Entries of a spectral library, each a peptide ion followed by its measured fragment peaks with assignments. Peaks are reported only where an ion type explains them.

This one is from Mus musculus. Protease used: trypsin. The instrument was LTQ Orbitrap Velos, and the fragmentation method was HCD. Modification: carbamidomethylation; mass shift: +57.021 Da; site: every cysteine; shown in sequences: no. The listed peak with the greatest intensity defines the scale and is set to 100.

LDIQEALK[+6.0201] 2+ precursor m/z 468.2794
101.071 28 imm Q
102.056 8 imm E
135.123 45 y1-H2O
136.107 25 y1-NH3
153.133 52 y1
201.124 73 a2
229.119 57 b2
266.216 46 y2
329.146 40 internal QEA
337.254 40 y3
357.178 21 internal DIQ
371.193 9 internal IQE
442.230 22 internal IQEA
466.299 42 y4
486.220 25 internal DIQE
576.345 24 y5-H2O
577.332 24 y5-NH3
594.355 42 y5
707.441 72 y6
822.465 100 y7
Estimated probability: 99%

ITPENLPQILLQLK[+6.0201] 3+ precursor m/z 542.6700
101.072 23 imm Q
135.123 4 y1-H2O
136.107 5 y1-NH3
153.133 7 y1
187.144 80 a2
215.139 39 b2
266.217 22 y2
339.202 27 internal LPQ
341.146 100 internal PEN
355.234 29 internal QIL
376.265 12 y3-H2O
377.251 15 y3-NH3
394.274 12 y3
442.191 5 internal TPEN
454.231 56 internal PENL
468.318 12 internal QILL
471.312 12 y8-NH3(2+)
479.822 5 y8(2+)
507.359 40 y4
555.277 19 b5
620.443 61 y5
668.362 6 b6
679.339 18 internal PENLPQ
733.527 39 y6
844.566 13 y7-NH3
958.634 42 y8
Estimated probability: 99%

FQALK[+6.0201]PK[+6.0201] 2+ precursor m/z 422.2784
101.072 2 imm Q
120.081 100 imm F
135.123 69 y1-H2O
136.106 2 y1-NH3
153.133 8 y1
232.175 10 y2-H2O
250.186 29 y2
259.108 8 b2-NH3
276.134 11 b2
340.234 3 y6-NH3(2+)
347.173 3 b3
366.292 2 y3-H2O
384.301 2 y3
568.422 26 y5
679.451 9 y6-NH3
696.483 2 y6
Estimated probability: 99%

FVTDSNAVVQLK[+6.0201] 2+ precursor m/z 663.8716
101.072 3 imm Q
120.081 100 imm F
135.122 19 y1-H2O
136.107 4 y1-NH3
153.133 12 y1
173.128 9 internal VT-CO
174.087 4 internal SN-CO
189.088 3 internal TD-CO
201.124 8 internal VT
202.083 10 internal SN
217.082 5 internal TD
219.149 95 a2
228.135 4 internal VQ
247.145 22 b2
266.218 15 y2
348.193 3 b3
372.187 3 internal SNAV
376.265 9 y3-H2O
377.249 4 y3-NH3
394.276 16 y3
493.345 23 y4
592.413 9 y5
864.521 12 y8
1080.604 23 y10
Estimated probability: 99%

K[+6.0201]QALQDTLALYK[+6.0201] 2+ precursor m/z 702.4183
101.071 7 imm Q
135.123 100 y1-H2O
136.076 93 imm Y
136.107 24 y1-NH3
153.133 43 y1
245.171 18 b2-H2O
246.154 20 b2-NH3
263.181 9 b2
298.186 5 y2-H2O
313.189 9 internal QAL
316.196 51 y2
330.166 7 internal DTL
334.220 6 b3
401.202 6 internal DTLA
429.283 16 y3
500.319 8 y4
714.450 18 y6
829.475 16 y7
957.532 17 y8
975.553 29 b9
1071.600 8 b10-NH3
1088.630 9 b10
1141.651 24 y10
1251.713 6 b11
Estimated probability: 99%